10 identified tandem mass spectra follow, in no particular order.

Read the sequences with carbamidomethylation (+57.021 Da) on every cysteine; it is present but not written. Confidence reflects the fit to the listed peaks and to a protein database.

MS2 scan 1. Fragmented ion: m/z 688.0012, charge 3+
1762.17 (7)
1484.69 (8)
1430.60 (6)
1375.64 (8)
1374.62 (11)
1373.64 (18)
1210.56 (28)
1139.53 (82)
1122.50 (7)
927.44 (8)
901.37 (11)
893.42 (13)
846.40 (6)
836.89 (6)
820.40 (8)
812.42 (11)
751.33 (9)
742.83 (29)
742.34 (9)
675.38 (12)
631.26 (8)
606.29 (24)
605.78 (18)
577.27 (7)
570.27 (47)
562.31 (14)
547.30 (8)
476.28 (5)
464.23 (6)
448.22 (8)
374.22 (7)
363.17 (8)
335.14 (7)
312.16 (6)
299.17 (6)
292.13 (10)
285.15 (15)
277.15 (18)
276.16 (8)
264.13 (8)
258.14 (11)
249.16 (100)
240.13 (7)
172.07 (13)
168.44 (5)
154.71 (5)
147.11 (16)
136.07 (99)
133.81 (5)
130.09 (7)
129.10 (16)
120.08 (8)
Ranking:
- LYNGLQYAPDDHQASIEK (99%)
Modified residues: none; Elemental formula: C91H136N24O31; Calculated mass: 2060.9803 Da; Backbone bonds with an ion: 12 of 17; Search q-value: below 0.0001
Peak identities: [(249.16, "a2"), (136.07, "immonium Y"), (1139.53, "y10"), (570.27, "y10^2"), (742.83, "y13-NH3^2"), (1210.56, "y11"), (606.29, "y11^2 iso1"), (605.78, "y11^2"), (277.15, "b2"), (1373.64, "y12"), (147.11, "y1"), (129.10, "y1-H2O"), (285.15, "internal-NGL"), (172.07, "internal-NG"), (893.42, "y16^2"), (675.38, "y6"), (258.14, "y2-H2O"), (812.42, "y7"), (292.13, "internal-QY"), (742.34, "y13-H2O^2"), (547.30, "y5"), (276.16, "y2"), (264.13, "internal-QY-CO"), (1484.69, "y13-NH3"), (927.44, "y8"), (448.22, "b4"), (1122.50, "y10-NH3"), (130.09, "y1-NH3"), (464.23, "y8^2"), (299.17, "internal-GLQ"), (476.28, "y4")]

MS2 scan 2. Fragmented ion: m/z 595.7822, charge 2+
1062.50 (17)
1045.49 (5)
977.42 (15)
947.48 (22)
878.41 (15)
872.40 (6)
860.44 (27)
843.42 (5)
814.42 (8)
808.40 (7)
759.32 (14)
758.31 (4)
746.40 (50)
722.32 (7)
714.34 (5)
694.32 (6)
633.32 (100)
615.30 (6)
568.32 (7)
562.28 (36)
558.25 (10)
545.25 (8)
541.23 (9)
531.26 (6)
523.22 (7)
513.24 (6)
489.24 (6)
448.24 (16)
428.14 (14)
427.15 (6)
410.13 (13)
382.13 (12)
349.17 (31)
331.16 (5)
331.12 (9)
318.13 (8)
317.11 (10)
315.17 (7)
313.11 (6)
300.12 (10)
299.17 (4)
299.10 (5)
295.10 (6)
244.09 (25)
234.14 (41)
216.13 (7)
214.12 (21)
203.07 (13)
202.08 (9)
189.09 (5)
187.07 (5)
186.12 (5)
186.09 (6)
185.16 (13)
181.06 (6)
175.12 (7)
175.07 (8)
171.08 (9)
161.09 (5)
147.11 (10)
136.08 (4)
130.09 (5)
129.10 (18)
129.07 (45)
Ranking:
- GADSNLANVDSK (90%)
Modified residues: none; Elemental formula: C47H79N15O21; Calculated mass: 1189.5575 Da; Backbone bonds with an ion: 10 of 11; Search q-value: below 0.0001
Peak identities: [(633.32, "y6"), (746.40, "y7"), (129.07, "b2"), (234.14, "y2"), (562.28, "y5"), (349.17, "y3"), (860.44, "y8"), (244.09, "b3"), (947.48, "y9"), (214.12, "internal-NV"), (129.10, "y1-H2O"), (1062.50, "y10"), (448.24, "y4"), (428.14, "b5-NH3"), (203.07, "internal-DS"), (317.11, "internal-DSN"), (147.11, "y1"), (558.25, "b6"), (331.12, "b4"), (541.23, "b6-NH3"), (202.08, "internal-SN"), (175.07, "internal-DS-CO"), (545.25, "y5-NH3"), (216.13, "y2-H2O"), (186.09, "internal-AN"), (313.11, "b4-H2O"), (427.15, "b5-H2O"), (615.30, "y6-H2O"), (187.07, "internal-AD"), (843.42, "y8-NH3"), (186.12, "internal-NV-CO"), (331.16, "y3-H2O"), (130.09, "y1-NH3"), (299.10, "internal-DSN-H2O"), (299.17, "internal-NLA")]

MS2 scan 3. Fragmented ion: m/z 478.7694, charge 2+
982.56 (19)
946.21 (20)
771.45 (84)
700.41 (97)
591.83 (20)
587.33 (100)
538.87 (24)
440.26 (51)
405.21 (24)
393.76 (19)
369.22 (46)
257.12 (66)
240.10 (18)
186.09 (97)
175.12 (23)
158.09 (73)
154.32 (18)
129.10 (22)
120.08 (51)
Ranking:
- NAALFAPPR (99%)
Modified residues: none; Elemental formula: C44H69N13O11; Calculated mass: 955.5240 Da; Backbone bonds with an ion: 6 of 8; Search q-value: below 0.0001
Peak identities: [(587.33, "y5"), (700.41, "y6"), (186.09, "b2"), (771.45, "y7"), (158.09, "a2"), (257.12, "b3"), (120.08, "immonium F"), (440.26, "y4"), (369.22, "y3"), (175.12, "y1"), (240.10, "b3-NH3")]

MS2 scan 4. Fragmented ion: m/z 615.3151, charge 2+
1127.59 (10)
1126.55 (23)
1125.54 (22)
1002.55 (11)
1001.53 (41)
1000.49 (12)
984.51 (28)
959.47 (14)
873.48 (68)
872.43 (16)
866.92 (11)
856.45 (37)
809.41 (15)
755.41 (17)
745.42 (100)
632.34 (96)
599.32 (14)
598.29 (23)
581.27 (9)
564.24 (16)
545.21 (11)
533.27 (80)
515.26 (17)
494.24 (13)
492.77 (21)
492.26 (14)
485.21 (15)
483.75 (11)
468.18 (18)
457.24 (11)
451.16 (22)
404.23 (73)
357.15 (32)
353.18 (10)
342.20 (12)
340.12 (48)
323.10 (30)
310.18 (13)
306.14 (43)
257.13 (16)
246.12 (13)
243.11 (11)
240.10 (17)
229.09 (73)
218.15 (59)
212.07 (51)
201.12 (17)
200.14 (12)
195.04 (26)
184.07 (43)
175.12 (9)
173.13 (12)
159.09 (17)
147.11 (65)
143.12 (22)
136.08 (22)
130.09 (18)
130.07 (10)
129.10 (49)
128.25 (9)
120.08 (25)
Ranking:
- NNQQLVEWAK (99%)
Modified residues: none; Elemental formula: C54H84N16O17; Calculated mass: 1228.6200 Da; Backbone bonds with an ion: 8 of 9; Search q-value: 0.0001
Peak identities: [(745.42, "y6"), (632.34, "y5"), (533.27, "y4"), (404.23, "y3"), (229.09, "b2"), (873.48, "y7"), (147.11, "y1"), (218.15, "y2"), (212.07, "b2-NH3"), (129.10, "y1-H2O"), (340.12, "b3-NH3"), (1001.53, "y8"), (856.45, "y7-NH3"), (357.15, "b3"), (984.51, "y8-NH3"), (598.29, "b5"), (130.09, "y1-NH3"), (468.18, "b4-NH3"), (159.09, "immonium W"), (201.12, "y2-NH3"), (515.26, "y4-H2O"), (485.21, "b4"), (492.26, "y8-H2O^2"), (342.20, "internal-LVE"), (200.14, "y2-H2O"), (243.11, "internal-NQ")]

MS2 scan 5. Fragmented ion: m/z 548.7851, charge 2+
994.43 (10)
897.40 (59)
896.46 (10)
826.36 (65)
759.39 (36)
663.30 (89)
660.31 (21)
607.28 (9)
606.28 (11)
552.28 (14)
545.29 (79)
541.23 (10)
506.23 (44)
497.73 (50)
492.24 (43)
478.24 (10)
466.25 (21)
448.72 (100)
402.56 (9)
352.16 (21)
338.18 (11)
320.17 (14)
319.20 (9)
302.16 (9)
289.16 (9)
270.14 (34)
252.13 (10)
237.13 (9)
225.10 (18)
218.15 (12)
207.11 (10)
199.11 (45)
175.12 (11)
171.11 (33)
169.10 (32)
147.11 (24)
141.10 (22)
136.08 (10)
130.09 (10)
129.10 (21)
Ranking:
- ISHVDPETAK (99%)
Modified residues: none; Elemental formula: C47H77N13O17; Calculated mass: 1095.5560 Da; Backbone bonds with an ion: 8 of 9; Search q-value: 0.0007
Peak identities: [(448.72, "y8^2"), (545.29, "y5"), (492.24, "y9^2"), (759.39, "y7"), (147.11, "y1"), (660.31, "y6"), (129.10, "y1-H2O"), (352.16, "internal-HVD"), (552.28, "b5"), (320.17, "b3-H2O"), (218.15, "y2"), (338.18, "b3"), (896.46, "y8"), (130.09, "y1-NH3"), (319.20, "y3")]

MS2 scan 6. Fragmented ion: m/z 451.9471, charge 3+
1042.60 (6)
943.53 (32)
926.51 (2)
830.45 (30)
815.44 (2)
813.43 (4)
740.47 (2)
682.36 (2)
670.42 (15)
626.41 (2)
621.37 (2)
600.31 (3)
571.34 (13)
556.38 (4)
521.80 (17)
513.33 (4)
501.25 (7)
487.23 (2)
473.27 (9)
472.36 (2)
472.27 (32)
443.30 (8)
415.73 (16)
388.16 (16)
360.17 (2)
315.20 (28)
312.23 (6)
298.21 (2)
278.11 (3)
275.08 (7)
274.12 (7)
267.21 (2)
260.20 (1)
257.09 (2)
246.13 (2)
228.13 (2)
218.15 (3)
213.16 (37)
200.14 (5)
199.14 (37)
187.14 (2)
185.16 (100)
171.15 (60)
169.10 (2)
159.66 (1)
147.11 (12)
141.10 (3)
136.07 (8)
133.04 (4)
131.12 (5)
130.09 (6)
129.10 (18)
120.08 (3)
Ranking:
- LVVVLCNLKPAK (99%)
Modified residues: only the fixed ones; Elemental formula: C62H112N16O15S; Calculated mass: 1352.8214 Da; Backbone bonds with an ion: 10 of 11; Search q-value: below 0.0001
Peak identities: [(185.16, "a2"), (171.15, "internal-VV-CO"), (199.14, "internal-VV"), (213.16, "b2"), (943.53, "y8"), (472.27, "y8^2"), (830.45, "y7"), (315.20, "y3"), (129.10, "y1-H2O"), (521.80, "y9^2"), (388.16, "internal-LCN"), (415.73, "y7^2"), (670.42, "y6"), (571.34, "y10^2"), (147.11, "y1"), (443.30, "y4"), (274.12, "internal-LC"), (501.25, "internal-LCNL"), (275.08, "internal-CN"), (312.23, "b3"), (130.09, "y1-NH3"), (1042.60, "y9"), (556.38, "y5"), (133.04, "immonium C(cam)"), (813.43, "y7-NH3"), (218.15, "y2"), (141.10, "internal-PA-CO"), (169.10, "internal-PA"), (298.21, "internal-VVV"), (926.51, "y8-NH3"), (487.23, "internal-VLCN"), (246.13, "internal-LC-CO"), (228.13, "internal-NL")]

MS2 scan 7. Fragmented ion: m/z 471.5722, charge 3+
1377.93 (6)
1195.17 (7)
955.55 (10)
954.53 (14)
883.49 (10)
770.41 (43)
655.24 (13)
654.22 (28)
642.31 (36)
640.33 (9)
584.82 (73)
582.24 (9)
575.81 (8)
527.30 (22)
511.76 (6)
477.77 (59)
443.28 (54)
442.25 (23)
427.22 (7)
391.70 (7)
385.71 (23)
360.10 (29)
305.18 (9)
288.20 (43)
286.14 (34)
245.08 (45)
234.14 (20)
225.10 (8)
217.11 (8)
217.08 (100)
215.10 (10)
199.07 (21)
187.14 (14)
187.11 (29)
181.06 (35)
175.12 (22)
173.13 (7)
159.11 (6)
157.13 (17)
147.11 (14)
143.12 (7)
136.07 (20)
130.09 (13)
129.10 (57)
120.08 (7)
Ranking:
- DEDVAIKAEHASK (99%)
Modified residues: none; Elemental formula: C59H97N17O23; Calculated mass: 1411.6943 Da; Backbone bonds with an ion: 10 of 12; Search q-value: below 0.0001
Peak identities: [(217.08, "a2"), (584.82, "y11^2"), (477.77, "y9^2"), (129.10, "y1-H2O"), (245.08, "b2"), (770.41, "y7"), (642.31, "y6"), (286.14, "y5^2"), (360.10, "b3"), (187.11, "internal-DV-CO"), (385.71, "y7^2"), (442.25, "y8^2"), (527.30, "y10^2"), (234.14, "y2"), (954.53, "y9"), (147.11, "y1"), (130.09, "y1-NH3"), (215.10, "internal-DV"), (883.49, "y8"), (305.18, "y3"), (640.33, "y12-H2O^2"), (575.81, "y11-H2O^2")]

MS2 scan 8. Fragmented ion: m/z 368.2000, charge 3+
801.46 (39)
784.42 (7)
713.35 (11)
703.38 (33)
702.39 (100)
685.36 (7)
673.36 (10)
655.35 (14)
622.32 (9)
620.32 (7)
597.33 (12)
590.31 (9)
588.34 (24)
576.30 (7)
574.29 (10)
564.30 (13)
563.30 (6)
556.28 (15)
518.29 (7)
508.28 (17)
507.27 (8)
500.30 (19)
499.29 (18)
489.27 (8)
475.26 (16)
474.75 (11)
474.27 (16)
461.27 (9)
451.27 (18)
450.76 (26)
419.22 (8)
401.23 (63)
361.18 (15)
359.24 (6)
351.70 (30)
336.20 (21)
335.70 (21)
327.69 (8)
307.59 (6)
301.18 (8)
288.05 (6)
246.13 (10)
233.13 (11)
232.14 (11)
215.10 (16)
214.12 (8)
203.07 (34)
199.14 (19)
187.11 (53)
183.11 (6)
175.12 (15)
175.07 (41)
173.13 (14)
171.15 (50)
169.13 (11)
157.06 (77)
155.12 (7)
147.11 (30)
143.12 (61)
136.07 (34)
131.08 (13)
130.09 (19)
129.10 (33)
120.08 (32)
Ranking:
- SDVVNIRGDK (99%)
Modified residues: none; Elemental formula: C45H79N15O17; Calculated mass: 1101.5778 Da; Backbone bonds with an ion: 8 of 9; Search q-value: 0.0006
Peak identities: [(702.39, "y6"), (401.23, "y7^2"), (175.07, "a2"), (801.46, "y7"), (203.07, "b2"), (129.10, "y1-H2O"), (147.11, "y1"), (351.70, "y6^2"), (450.76, "y8^2"), (588.34, "y5"), (130.09, "y1-NH3"), (508.28, "y9^2"), (475.26, "y4"), (784.42, "b7"), (685.36, "y6-NH3")]

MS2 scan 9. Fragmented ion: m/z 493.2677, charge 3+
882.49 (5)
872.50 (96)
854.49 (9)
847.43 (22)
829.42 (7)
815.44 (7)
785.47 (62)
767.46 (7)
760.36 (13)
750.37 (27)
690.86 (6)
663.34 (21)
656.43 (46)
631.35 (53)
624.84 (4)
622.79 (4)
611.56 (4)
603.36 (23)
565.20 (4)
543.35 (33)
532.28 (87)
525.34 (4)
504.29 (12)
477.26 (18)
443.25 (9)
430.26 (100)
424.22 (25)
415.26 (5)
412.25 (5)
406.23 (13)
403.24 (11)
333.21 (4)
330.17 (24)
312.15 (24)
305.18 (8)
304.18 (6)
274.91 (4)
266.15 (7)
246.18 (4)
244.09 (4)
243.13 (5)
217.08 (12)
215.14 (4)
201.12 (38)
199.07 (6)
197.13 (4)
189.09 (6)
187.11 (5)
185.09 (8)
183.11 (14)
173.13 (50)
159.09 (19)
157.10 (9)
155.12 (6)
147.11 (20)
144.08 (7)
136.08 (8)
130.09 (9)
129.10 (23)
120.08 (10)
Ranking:
- RFVEVPSWATSAK (90%)
Modified residues: none; Elemental formula: C68H104N18O19; Calculated mass: 1476.7725 Da; Backbone bonds with an ion: 10 of 12; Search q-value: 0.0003
Peak identities: [(532.28, "b4"), (631.35, "b5"), (201.12, "y2-NH3"), (750.37, "y7"), (424.22, "y8^2"), (603.36, "a5"), (129.10, "y1-H2O"), (847.43, "y8"), (663.34, "y6"), (147.11, "y1"), (159.09, "immonium W"), (477.26, "y5"), (406.23, "y4"), (504.29, "a4"), (403.24, "b3"), (120.08, "immonium F"), (130.09, "y1-NH3"), (305.18, "y3"), (815.44, "b7"), (829.42, "y8-H2O"), (144.08, "b2-NH3^2"), (304.18, "b2")]

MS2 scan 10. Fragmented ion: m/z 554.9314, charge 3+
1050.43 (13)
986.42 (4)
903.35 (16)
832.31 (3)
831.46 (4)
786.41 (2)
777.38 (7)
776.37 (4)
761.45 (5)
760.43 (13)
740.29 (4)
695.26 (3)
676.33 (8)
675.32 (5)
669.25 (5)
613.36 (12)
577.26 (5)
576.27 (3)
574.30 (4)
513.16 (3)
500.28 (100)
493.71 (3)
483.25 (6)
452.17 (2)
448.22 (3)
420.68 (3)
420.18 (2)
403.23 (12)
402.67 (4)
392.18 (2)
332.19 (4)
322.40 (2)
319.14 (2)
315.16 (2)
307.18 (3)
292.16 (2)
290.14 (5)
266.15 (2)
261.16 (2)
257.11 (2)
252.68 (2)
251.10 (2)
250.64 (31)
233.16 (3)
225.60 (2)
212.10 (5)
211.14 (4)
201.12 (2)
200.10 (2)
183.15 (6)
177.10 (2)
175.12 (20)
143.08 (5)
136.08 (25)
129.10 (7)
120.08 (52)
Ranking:
- YKDM[+15.9949]DYAFLPIDR (99%)
Modified residues: oxidation on M4; Elemental formula: C76H111N17O23S; Calculated mass: 1661.7759 Da; Backbone bonds with an ion: 9 of 12; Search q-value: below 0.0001
Peak identities: [(500.28, "y4"), (120.08, "immonium F"), (250.64, "y4^2"), (136.08, "immonium Y"), (175.12, "y1"), (903.35, "b7"), (760.43, "y6"), (1050.43, "b8"), (613.36, "y5"), (403.23, "y3"), (183.15, "internal-LP-CO"), (483.25, "y4-NH3"), (669.25, "b5"), (290.14, "y2"), (332.19, "internal-AFL"), (986.42, "b8-CH4SO"), (211.14, "internal-LP"), (831.46, "y7"), (307.18, "y5^2"), (832.31, "b6"), (233.16, "internal-FL-CO"), (452.17, "b7^2"), (292.16, "b2"), (261.16, "internal-FL")]

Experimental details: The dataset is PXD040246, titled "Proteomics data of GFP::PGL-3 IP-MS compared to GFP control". The sample originates from Caenorhabditis elegans. The digestion used trypsin. Peptides were fragmented with HCD and the spectra were recorded on Orbitrap Exploris 480.